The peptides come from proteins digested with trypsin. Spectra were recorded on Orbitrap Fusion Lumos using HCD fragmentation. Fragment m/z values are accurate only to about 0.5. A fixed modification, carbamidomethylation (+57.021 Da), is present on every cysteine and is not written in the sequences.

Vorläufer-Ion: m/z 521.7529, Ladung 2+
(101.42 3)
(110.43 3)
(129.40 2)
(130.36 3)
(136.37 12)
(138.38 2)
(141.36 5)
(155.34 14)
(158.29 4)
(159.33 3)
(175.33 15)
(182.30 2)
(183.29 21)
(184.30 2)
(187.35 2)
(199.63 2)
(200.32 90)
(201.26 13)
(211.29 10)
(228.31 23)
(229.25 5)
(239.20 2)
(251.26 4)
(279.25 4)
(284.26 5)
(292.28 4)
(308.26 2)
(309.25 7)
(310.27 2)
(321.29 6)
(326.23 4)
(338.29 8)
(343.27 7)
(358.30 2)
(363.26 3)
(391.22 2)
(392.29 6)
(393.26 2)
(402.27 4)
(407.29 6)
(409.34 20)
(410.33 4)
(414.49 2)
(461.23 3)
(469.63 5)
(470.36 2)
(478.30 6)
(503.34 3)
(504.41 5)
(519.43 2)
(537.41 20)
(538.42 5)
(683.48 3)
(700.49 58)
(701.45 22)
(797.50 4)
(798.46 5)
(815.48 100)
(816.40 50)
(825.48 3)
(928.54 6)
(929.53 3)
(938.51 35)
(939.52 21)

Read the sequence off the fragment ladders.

The precursor ion (m/z 521.7529, charge 2+) has a neutral mass of 1041.491 Da.

y ions: C-terminus first, starting mass water plus a proton (19.018):
y1 175.33: +156.31 = R
y2 338.29: +162.96 = Y
y3 409.34: +71.05 = A
y4 537.41: +128.07 = K/Q
y5 700.49: +163.08 = Y
y6 815.48: +114.99 = D
y7 928.54: +113.06 = L/I
From the final y ion to the full peptide (MH+): 113.96 = N

From a start of one proton (1.007), the b ions read from the N-terminal end:
b2 228.31: +227.30 = possibly A + R, or K/Q + V, or L/I + N (order not shown)
b3 343.27: +114.96 = D

Matched to NLDYQAYR, 1041.488 Da calc. The mass differences alone cannot distinguish L from I or K from Q.

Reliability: near certain
Fragment ions: {"imm(Y)": 136.37, "y1-NH3": 158.29, "y1": 175.33, "a2": 200.32, "b2-NH3": 211.29, "b2": 228.31, "y2-NH3": 321.29, "b3-NH3": 326.23, "y2": 338.29, "b3": 343.27, "y3-NH3": 392.29, "y3": 409.34, "y3 iso1": 410.33, "a4": 478.30, "y4": 537.41, "y4 iso1": 538.42, "y5-NH3": 683.48, "y5": 700.49, "y5 iso1": 701.45, "y6-H2O": 797.50, "y6-NH3": 798.46, "y6": 815.48, "y6 iso1": 816.40, "y7": 928.54, "y7 iso1": 929.53}